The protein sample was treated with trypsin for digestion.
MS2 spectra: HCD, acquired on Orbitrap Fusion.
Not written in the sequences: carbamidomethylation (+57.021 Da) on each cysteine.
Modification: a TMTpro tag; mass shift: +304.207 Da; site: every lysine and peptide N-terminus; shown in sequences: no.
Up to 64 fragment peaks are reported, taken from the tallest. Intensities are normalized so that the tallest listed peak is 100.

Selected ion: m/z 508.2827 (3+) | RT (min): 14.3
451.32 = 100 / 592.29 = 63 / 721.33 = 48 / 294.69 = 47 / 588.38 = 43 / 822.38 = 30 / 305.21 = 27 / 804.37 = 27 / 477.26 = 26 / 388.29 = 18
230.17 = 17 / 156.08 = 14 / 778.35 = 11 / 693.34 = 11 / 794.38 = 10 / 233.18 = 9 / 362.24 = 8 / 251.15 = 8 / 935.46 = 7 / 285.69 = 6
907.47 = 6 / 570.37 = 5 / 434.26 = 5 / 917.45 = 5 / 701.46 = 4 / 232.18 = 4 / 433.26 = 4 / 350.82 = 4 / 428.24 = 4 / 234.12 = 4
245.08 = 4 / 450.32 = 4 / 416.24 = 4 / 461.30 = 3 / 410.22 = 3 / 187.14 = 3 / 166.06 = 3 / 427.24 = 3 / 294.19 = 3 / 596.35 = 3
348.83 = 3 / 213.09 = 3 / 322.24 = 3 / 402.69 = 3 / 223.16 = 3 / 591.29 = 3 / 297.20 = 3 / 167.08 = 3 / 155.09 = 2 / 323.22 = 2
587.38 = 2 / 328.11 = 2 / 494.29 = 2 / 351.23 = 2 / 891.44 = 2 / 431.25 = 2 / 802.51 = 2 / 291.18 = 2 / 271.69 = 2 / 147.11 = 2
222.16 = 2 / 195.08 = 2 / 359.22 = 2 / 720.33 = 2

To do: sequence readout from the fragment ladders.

Precursor m/z 508.2827 at 3+ works out to 1521.826 Da neutral mass.

We read the y series from the C-terminus, starting from water plus a proton (19.018):
y1 451.32: +432.30 = K(+304.21)
y2 588.38: +137.06 = H
y3 701.46: +113.08 = L/I
y4 802.51: +101.05 = T
Interval from the last y ion to the full peptide (MH+): 720.32 = a stretch that the mass alone does not identify

b-ion series, N-terminus onward, starting at 1.007 (a proton):
b1 362.24: +361.23 = G with the terminal +304.21
b2 477.26: +115.02 = D
b3 592.29: +115.03 = D
b4 721.33: +129.04 = E
b5 822.38: +101.05 = T
b6 935.46: +113.08 = L/I
Whole peptide (MH+, less water) minus the last b ion: 569.36 = maybe H + K(+304.21); order not shown

GDDETLHK is the matched peptide, and its calculated mass is 1521.828 Da. Caveat: nothing in these steps tells L from I.

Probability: 0.99
Interpreted peaks: 451.32: y1; 588.38: y2; 294.69: y2++; 701.46: y3; 351.23: y3++; 802.51: y4; 362.24: b1; 477.26: b2; 592.29: b3; 721.33: b4; 822.38: b5; 935.46: b6; 570.37: y2-H2O; 804.37: b5-H2O; 917.45: b6-H2O; 693.34: a4; 794.38: a5; 907.47: a6; 223.16: internal LH-CO; 245.08: internal DE; 251.15: internal LH; 305.21: cleaved tag